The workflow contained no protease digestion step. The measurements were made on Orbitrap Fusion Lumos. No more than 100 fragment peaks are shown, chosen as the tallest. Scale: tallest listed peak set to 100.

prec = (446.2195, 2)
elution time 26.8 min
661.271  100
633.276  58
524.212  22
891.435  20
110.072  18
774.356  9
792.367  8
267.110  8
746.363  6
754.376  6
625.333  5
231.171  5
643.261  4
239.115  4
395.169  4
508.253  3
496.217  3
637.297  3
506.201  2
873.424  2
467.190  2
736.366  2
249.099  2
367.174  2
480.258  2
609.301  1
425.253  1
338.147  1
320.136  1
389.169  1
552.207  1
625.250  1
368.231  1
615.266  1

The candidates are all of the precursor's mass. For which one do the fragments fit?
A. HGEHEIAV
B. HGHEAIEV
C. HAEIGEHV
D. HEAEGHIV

D = HEAEGHIV. b and y ion matches: 2 for A, 2 for B, 5 for C and 11 for D.

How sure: confident
Annotated peaks:
  661.271 b(6)+
  633.276 a(6)+
  524.212 b(5)+
  891.435 p+
  110.072 imm(H)
  774.356 b(7)+
  267.110 b(2)+
  746.363 a(7)+
  754.376 y(7)+
  625.333 y(6)+
  231.171 y(2)+
  643.261 b(6)-H2O+
  239.115 a(2)+
  395.169 internal AEGH
  496.217 a(5)+
  506.201 b(5)-H2O+
  467.190 b(4)+
  736.366 y(7)-H2O+
  249.099 b(2)-H2O+
  425.253 y(4)+
  338.147 b(3)+
  320.136 b(3)-H2O+
  368.231 y(3)+